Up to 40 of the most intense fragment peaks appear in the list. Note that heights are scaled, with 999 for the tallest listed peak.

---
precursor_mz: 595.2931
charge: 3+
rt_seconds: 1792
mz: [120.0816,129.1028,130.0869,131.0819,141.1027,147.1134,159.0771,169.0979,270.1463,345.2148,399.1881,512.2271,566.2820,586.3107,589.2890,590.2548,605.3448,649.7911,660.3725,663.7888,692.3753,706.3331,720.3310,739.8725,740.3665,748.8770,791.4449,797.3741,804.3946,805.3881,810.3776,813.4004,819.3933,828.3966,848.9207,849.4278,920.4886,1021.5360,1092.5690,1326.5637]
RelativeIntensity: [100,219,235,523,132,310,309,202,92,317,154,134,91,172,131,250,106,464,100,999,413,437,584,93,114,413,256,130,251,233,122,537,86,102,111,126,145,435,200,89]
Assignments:
- immonium F, 120.0816
- y1-H2O, 129.1028
- y1-NH3, 130.0869
- a2, 131.0819
- y1, 147.1134
- b2, 159.0771
- y3, 345.2148
- y16 3+, 566.2820
- p-H2O 3+, 589.2890
- y14-H2O 2+, 739.8725
- y14-NH3 2+, 740.3665
- y14 2+, 748.8770
- y15-H2O 2+, 804.3946
- y15 2+, 813.4004
- y16 2+, 848.9207
- y16 2+ isotope, 849.4278
- b13, 1326.5637
Peptide matches:
- SAEGQALVQEAGFIPTK + a calcium ion in place of two protons (+37.947 Da) (site open) (prob. 0.40)
Precursor neutral mass: 1782.857 Da

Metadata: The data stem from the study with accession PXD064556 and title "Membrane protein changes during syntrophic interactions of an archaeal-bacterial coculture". Species listed for the study: Nitratidesulfovibrio vulgaris str. Hildenborough and Methanococcus maripaludis S2. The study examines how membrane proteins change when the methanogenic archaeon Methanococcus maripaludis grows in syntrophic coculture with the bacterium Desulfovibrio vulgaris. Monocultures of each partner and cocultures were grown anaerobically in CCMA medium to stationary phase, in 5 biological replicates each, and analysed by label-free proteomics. Sample details: material: whole cells; medium: CCMA medium, anaerobic, 37 °C; time: stationary phase. Enzyme used for proteolysis: trypsin. The fragmentation method was HCD, and the measurements were made on Orbitrap Exploris 480.